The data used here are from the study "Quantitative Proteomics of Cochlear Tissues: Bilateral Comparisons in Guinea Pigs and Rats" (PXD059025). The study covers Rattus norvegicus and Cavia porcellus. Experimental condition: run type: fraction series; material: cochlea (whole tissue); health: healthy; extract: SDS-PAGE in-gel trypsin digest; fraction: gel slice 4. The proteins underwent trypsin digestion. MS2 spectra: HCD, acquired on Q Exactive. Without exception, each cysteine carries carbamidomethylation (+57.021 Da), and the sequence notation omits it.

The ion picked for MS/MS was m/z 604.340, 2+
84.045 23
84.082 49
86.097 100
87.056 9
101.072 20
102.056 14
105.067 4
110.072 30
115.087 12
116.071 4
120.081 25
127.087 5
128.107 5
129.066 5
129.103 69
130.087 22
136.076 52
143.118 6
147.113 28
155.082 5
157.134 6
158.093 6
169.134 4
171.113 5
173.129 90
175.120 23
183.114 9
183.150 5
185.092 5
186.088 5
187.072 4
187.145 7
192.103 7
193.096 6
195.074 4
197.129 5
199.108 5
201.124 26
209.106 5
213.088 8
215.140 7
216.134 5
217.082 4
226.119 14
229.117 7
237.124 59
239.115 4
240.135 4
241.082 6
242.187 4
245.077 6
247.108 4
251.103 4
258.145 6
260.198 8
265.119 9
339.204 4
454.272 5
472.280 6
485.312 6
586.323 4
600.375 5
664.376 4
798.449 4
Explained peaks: 147.11 = y1 +K | 260.20 = y2 +I | 664.38 = y5 +KEM(+15.99) | 201.12 = b2 +SI | 129.10 = y1-H2O | 130.09 = y1-NH3 | 242.19 = y2-H2O | 472.28 = y4-CH4SO | 600.38 = y5-CH4SO | 183.11 = b2-H2O | 173.13 = a2 | 84.05 = immonium E-H2O | 84.08 = immonium K-NH3 | 86.10 = immonium L/I | 102.06 = immonium E
Candidates, best first:
#1 SIETLKEM(+15.99)IK (prob. 90%)
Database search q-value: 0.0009 | Protein: Pyruvate kinase (PKM, A0A286Y0L7) | Taxon: Cavia porcellus | Measured neutral mass: 1206.665 Da